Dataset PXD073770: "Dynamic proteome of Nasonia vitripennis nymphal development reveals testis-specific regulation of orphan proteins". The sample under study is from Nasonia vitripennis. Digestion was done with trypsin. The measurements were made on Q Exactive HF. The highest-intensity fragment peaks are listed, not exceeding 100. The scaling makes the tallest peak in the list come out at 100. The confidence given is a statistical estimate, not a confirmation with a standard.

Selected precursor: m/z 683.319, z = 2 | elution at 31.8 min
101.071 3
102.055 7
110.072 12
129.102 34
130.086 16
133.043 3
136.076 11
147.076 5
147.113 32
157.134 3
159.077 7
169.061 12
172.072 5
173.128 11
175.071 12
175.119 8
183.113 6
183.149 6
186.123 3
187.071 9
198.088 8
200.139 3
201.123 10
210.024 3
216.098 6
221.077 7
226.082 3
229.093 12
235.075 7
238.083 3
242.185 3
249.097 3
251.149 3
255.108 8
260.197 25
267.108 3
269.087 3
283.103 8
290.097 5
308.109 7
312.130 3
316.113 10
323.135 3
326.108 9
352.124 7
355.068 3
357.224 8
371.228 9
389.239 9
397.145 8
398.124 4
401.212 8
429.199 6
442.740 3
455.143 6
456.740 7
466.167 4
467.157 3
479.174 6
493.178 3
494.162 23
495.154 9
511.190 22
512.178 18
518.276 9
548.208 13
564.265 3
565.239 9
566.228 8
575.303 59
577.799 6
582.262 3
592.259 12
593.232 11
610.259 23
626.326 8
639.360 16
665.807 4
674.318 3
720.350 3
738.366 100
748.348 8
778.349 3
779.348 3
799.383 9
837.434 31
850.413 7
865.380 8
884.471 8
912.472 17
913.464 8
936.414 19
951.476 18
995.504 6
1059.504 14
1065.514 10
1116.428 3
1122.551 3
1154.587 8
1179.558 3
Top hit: EGGGNNVYGEEIK, confident, 99%
Molecular formula: C57H88N16O23
Theoretical neutral mass: 1364.6208 Da
Matched intensity: 54%
Cleavages seen: 11 of 12
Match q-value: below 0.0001
Taxon: Nasonia vitripennis
Measured neutral mass: 1364.623 Da
Order not shown by the fragments: E1-G2
Peak labels:
- 147.113: y1
- 260.197: y2
- 389.239: y3
- 518.276: y4
- 575.303: y5
- 738.366: y6
- 837.434: y7
- 951.476: y8
- 1065.514: y9
- 1122.551: y10
- 1179.558: y11
- 187.071: b2
- 129.102: y1-H2O
- 130.086: y1-NH3
- 242.185: y2-H2O
- 371.228: y3-H2O
- 720.350: y6-H2O
- 169.061: b2-H2O
- 226.082: b3-H2O
- 283.103: b4-H2O
- 397.145: b5-H2O
- 511.190: b6-H2O
- 512.178: b6-NH3
- 610.259: b7-H2O
- 102.055: a1
- 159.077: a2
- 216.098: a3
- 674.318: precursor-H2O 2+
- 172.072: int. GN
- 229.093: int. NN
- 316.113: int. GEE
- 429.199: int. GEEI
- 479.174: int. YGEE
- 136.076: imm(Y)
Looks chimeric with: SLRGPQC[+57.0215]LM[+15.9949]SSD, 2+, precursor 683.81. Ions: b2 201.123, y2 221.077, y3 308.109, b3 357.224, y4 455.143, b6 639.360, b7 799.383, b8 912.472, b9 1059.504